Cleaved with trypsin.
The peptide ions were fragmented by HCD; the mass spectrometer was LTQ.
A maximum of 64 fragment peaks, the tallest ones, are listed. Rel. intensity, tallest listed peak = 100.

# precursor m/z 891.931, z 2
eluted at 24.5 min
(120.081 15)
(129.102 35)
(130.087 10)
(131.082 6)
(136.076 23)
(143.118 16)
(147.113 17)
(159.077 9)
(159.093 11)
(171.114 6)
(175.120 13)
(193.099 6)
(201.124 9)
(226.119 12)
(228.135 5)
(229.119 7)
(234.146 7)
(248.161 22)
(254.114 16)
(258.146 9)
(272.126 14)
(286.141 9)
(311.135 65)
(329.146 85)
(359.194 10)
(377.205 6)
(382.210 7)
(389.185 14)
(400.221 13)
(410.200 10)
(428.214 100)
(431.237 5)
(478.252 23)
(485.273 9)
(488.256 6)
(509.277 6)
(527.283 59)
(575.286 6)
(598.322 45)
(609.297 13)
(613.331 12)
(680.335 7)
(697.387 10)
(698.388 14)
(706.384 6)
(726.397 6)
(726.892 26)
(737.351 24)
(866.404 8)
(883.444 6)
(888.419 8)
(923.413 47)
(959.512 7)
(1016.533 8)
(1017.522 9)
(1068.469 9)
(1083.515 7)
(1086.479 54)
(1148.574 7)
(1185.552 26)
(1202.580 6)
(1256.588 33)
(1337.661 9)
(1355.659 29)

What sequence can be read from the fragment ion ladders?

The precursor sits at m/z 891.931 with charge 2+, so the neutral mass is 1781.847 Da.

y series, C-terminal residue first, counted from water plus a proton (19.018):
y1 147.113: +128.095 = K
y2 248.161: +101.048 = T
y3 377.205: +129.044 = E
y4 478.252: +101.047 = T
y5 609.297: +131.045 = M
y6 680.335: +71.038 = A
y7 737.351: +57.016 = G
y8 866.404: +129.053 = E
y9 923.413: +57.009 = G
y10 1086.479: +163.066 = Y
y11 1185.552: +99.073 = V
y12 1256.588: +71.036 = A
y13 1355.659: +99.071 = V
Delta (MH+ - last y): 427.20 = a gap that this step does not resolve

Reading from the N-terminal end, the b series starts at a proton (1.007):
b(n) 272.126: +271.119 = perhaps D + R (order unknown)
b(n) 329.146: +57.020 = G
b(n) 428.214: +99.068 = V
b(n) 527.283: +99.069 = V
b(n) 598.322: +71.039 = A
b(n) 697.387: +99.065 = V

Reading, N- to C-terminus: <gap 271.119>GVVAVYGEGAMTETK (unresolved stretches are given as masses).

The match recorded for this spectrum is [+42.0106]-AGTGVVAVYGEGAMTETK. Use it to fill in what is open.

[+42.0106]-AGT accounts for the 271.119 gap (calc. 271.117).
Whole peptide: calculated 1781.851 Da, measured 1781.847.

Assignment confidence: 0.99
Fragment annotation: 129.102: y1-H2O, 130.087: y1-NH3, 131.082: internal-GT-CO, 136.076: imm. Y, 143.118: internal-VA-CO, 147.113: y1, 159.077: internal-GT, 171.114: internal-VA, 248.161: y2, 254.114: b3-H2O, 258.146: internal-TGV, 272.126: b3, 311.135: b4-H2O, 329.146: b4, 359.194: y3-H2O, 377.205: y3, 400.221: a5, 410.200: b5-H2O, 428.214: b5, 478.252: y4, 509.277: b6-H2O, 527.283: b6, 598.322: b7, 609.297: y5, 680.335: y6, 697.387: b8, 737.351: y7, 866.404: y8, 923.413: y9, 1068.469: y10-H2O, 1086.479: y10, 1185.552: y11, 1256.588: y12, 1337.661: y13-H2O, 1355.659: y13